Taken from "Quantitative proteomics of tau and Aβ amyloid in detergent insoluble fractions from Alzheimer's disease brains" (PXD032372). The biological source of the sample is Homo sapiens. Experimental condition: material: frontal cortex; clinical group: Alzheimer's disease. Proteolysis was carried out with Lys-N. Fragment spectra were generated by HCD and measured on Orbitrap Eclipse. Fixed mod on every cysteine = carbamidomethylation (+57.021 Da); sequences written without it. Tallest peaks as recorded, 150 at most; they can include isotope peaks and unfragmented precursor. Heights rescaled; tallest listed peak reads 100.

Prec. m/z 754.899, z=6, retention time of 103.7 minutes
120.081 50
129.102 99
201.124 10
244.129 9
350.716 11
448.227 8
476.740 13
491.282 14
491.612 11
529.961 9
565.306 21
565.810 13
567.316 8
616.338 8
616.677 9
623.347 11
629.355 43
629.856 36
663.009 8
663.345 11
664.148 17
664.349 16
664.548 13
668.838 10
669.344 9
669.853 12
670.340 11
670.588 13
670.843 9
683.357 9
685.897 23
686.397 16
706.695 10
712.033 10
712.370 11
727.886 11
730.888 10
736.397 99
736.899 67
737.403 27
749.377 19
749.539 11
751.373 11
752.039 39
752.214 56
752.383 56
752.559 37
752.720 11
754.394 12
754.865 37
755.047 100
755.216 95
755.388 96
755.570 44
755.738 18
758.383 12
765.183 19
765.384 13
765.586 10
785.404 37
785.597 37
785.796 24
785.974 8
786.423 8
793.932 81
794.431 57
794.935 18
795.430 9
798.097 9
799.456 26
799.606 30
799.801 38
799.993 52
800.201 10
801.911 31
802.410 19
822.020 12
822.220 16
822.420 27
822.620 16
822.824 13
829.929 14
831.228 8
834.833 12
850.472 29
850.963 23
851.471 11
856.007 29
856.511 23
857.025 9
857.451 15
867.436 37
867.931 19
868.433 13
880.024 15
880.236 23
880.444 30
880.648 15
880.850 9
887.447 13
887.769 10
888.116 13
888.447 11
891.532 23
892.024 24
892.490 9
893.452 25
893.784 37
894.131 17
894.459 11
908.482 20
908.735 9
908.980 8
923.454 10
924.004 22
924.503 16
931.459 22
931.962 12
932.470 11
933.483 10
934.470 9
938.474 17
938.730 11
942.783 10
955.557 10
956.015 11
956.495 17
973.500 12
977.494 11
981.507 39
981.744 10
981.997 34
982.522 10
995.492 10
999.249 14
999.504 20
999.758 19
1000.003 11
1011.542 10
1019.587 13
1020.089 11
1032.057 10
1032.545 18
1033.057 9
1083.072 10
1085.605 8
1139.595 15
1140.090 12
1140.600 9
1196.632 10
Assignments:
350.716  y6²⁺
565.306  y10²⁺
629.355  y11²⁺ +K
685.897  y12²⁺ +I
491.282  y13³⁺ +T
793.932  y14²⁺ +D
850.472  y15²⁺ +L
567.316  y15³⁺
924.004  y16²⁺ +F
616.338  y16³⁺
981.507  y17²⁺ +D
1032.057  y18²⁺ +T
1139.595  y20²⁺ +NT
973.500  y25³⁺
244.129  b2 +KD
758.383  b7
448.227  b8²⁺ +H
476.740  b9²⁺ +G
683.357  b13²⁺
663.009  b18³⁺
712.033  b19³⁺ +F
893.452  b24³⁺
934.470  b9-H2O
120.081  imm(F)
491.612  y13³⁺ M+1
565.810  y10²⁺ M+1
616.677  y16³⁺ M+1
629.856  y11²⁺ M+1
663.345  b18³⁺ M+1
686.397  y12²⁺ M+1
712.370  b19³⁺ M+1
794.431  y14²⁺ M+1
794.935  y14²⁺ M+2
795.430  y14²⁺ M+3
893.784  b24³⁺ M+1
924.503  y16²⁺ M+1
1140.090  y20²⁺ M+1
1140.600  y20²⁺ M+2
Top candidate: KDLAGCIHGLSNVKLNEHFLNTTDFLDTIKSNLDRALGRQ - probable
Molecular formula: C196H319N59O62S
Monoisotopic mass: 4523.3343 Da
Share of listed intensity explained: 24%
Backbone bonds with an ion: 19 of 39
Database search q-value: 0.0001
Protein: Isocitrate dehydrogenase [NADP], mitochondrial (IDH2, P48735)
Location: 413-452
Organism: Homo sapiens
Measured neutral mass: 4523.350 Da